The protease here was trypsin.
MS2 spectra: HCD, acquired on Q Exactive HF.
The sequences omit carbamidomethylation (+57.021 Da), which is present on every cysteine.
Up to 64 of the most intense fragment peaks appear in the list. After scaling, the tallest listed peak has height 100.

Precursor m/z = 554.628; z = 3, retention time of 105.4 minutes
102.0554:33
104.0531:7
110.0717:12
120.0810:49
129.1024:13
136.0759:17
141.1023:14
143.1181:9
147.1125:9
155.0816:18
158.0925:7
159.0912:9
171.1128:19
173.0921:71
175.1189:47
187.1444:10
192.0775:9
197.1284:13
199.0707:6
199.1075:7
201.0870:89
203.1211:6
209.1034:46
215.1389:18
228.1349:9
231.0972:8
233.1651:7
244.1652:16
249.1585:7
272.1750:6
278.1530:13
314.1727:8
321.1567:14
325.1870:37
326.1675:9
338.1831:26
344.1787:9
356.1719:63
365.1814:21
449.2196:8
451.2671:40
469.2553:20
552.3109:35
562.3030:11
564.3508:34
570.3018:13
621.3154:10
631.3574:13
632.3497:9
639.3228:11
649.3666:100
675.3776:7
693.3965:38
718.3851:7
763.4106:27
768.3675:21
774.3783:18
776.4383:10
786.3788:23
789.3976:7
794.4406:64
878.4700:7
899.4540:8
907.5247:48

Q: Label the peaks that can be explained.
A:
ion	m/z
y1 +R	175.1189
y2 +Y	338.1831
y3 +L	451.2671
y4 +T	552.3109
y5 +P	649.3666
y5++	325.1870
y6 +N	763.4106
b2 +AH	209.1034
b3 +F	356.1719
b4 +I	469.2553
b5 +T	570.3018
b7 +SE	786.3788
b8 +L	899.4540
y1-NH3	158.0925
y2-NH3	321.1567
y5-H2O	631.3574
y12-H2O++	718.3851
b6-H2O	639.3228
b7-H2O	768.3675
int PT-CO	171.1128
int IT-CO	187.1444
int IT-H2O	197.1284
int PT	199.1075
int IT	215.1389
int LN	228.1349
E immonium	102.0554
H immonium	110.0717
F immonium	120.0810
Y immonium	136.0759

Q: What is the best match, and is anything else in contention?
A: AHFITSELNPTLYR, 99%

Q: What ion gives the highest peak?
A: The peak at m/z 649.3666 comes from y5, that is, the last 5 residues (PTLYR), charge 1+.

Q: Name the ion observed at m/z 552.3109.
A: The peak at m/z 552.3109 is y4: the last 4 residues (TLYR), charge 1+.

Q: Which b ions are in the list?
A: b2, b3, b4, b5, b7 and b8.

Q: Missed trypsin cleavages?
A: No missed cleavages.